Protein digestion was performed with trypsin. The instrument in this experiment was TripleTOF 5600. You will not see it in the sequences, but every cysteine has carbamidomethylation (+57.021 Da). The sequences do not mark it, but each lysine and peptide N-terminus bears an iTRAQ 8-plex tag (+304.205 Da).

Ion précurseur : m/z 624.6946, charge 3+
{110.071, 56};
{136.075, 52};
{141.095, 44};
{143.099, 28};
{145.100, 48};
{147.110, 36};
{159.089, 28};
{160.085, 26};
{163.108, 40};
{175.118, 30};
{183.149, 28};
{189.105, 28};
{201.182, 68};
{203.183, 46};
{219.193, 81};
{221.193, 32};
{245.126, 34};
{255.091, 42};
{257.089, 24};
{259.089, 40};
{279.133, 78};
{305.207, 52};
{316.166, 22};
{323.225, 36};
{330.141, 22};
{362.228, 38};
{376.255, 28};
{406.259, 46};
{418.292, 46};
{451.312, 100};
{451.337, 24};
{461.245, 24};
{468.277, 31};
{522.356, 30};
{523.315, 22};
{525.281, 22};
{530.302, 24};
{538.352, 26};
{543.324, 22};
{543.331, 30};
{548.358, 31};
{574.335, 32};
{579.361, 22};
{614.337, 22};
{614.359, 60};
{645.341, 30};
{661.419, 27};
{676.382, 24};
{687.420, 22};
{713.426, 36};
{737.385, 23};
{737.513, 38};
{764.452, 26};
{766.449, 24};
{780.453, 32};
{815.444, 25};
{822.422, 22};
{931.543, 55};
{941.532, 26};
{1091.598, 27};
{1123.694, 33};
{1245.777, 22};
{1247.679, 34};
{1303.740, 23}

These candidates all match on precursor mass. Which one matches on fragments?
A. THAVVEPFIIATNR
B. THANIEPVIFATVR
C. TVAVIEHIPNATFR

A, THAVVEPFIIATNR. Matching the b and y ions to the spectrum gives 10 for A, 4 for B and 2 for C.

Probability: 99%
Peak assignments: immonium H at 110.07 | y1 at 175.12 | b1 at 406.26 | y4 at 461.25 | b2 at 543.32 | y5 at 574.34 | b3 at 614.36 | y6 at 687.42 | b4 at 713.43 | y8 at 931.54 | b6 at 941.53